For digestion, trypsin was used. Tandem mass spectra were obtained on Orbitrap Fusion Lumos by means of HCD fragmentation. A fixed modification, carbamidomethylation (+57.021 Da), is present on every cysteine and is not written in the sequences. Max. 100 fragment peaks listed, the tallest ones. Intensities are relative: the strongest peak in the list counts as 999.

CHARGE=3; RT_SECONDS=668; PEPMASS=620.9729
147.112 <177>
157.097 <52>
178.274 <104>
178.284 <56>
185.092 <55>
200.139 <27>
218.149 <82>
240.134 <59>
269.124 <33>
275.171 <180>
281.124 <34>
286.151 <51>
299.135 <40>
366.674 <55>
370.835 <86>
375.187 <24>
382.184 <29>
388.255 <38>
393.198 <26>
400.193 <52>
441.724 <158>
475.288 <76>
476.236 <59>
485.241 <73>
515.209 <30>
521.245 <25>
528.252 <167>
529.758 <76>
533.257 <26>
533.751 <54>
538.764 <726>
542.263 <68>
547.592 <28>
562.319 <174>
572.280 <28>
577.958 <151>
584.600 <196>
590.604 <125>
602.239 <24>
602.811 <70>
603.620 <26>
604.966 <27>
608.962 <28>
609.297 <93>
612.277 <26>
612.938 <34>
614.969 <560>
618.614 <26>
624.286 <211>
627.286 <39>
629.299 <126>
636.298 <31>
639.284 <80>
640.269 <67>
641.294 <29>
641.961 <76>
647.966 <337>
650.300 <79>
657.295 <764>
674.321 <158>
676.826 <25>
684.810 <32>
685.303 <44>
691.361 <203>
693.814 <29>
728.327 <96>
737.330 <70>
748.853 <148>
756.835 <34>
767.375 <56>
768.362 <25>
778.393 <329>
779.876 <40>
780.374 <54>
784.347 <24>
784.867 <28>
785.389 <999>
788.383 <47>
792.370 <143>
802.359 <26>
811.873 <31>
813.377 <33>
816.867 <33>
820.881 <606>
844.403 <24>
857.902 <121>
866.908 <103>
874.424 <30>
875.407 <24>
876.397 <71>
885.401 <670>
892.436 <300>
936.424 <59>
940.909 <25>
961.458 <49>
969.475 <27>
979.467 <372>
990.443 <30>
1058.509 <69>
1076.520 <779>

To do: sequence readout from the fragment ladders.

The precursor ion (m/z 620.9729, charge 3+) has a neutral mass of 1859.897 Da.

y series from the C-terminal end, starting value H2O + H+ (19.018):
y1 147.112: +128.094 = K
y2 218.149: +71.037 = A
y3 275.171: +57.022 = G
y4 388.255: +113.084 = L/I
y5 475.288: +87.033 = S
y6 562.319: +87.031 = S
y7 691.361: +129.042 = E
y8 778.393: +87.032 = S
y9 892.436: +114.043 = N
y10 979.467: +87.031 = S
y11 1076.520: +97.053 = P
Last y ion to MH+: 784.38 = an unassigned stretch

Starting from a proton (1.007), the b series reads from the N-terminus:
b2 286.151: +285.144 = a gap that fits E + R, or V + W (order open)
b3 400.193: +114.042 = N
b4 528.252: +128.059 = Q
b5 657.295: +129.043 = E
b6 785.389: +128.094 = K
b8 969.475: +184.086 = a gap that fits P + S (order open)

From these steps alone: [gap 285.144]NQEKPSNSESSLGAK. L stands for leucine or isoleucine, which have the same mass.

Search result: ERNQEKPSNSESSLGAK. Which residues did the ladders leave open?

285.144: ER, 285.144 by calculation
Total: 1859.897 Da calculated, 1859.897 Da from the precursor.

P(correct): 0.99
Fragment assignments:
147.112	y(1)
157.097	int(PS-CO)
185.092	int(PS)
200.139	y(2)-H2O
218.149	y(2)
269.124	b(2)-NH3
275.171	y(3)
281.124	int(PSN-H2O)
286.151	b(2)
299.135	int(PSN)
382.184	b(3)-H2O
388.255	y(4)
393.198	b(6)²⁺
400.193	b(3)
441.724	b(7)²⁺
475.288	y(5)
476.236	b(8)-H2O²⁺
485.241	b(8)²⁺
515.209	int(PSNSE)
528.252	b(4)
529.758	y(11)-H2O²⁺
533.257	b(9)-H2O²⁺
533.751	b(9)-NH3²⁺
538.764	y(11)²⁺
542.263	b(9)²⁺
562.319	y(6)
577.958	y(16)³⁺
602.239	int(PSNSES)
602.811	y(12)²⁺
614.969	prec-H2O³⁺
629.299	a(5)
639.284	b(5)-H2O
640.269	b(5)-NH3
641.294	b(11)-H2O²⁺
650.300	b(11)²⁺
657.295	b(5)
684.810	b(12)-H2O²⁺
685.303	b(12)-NH3²⁺
691.361	y(7)
693.814	b(12)²⁺
728.327	b(13)-H2O²⁺
737.330	b(13)²⁺
767.375	b(6)-H2O
768.362	b(6)-NH3
778.393	y(8)
779.876	y(15)-NH3²⁺
780.374	y(15)-NH3²⁺ 13C
784.867	b(14)-H2O²⁺
785.389	b(6)
788.383	y(15)²⁺
813.377	b(15)-H2O²⁺
857.902	b(16)²⁺
874.424	y(9)-H2O
875.407	y(9)-NH3
892.436	y(9)
961.458	y(10)-H2O
969.475	b(8)
979.467	y(10)
1058.509	y(11)-H2O
1076.520	y(11)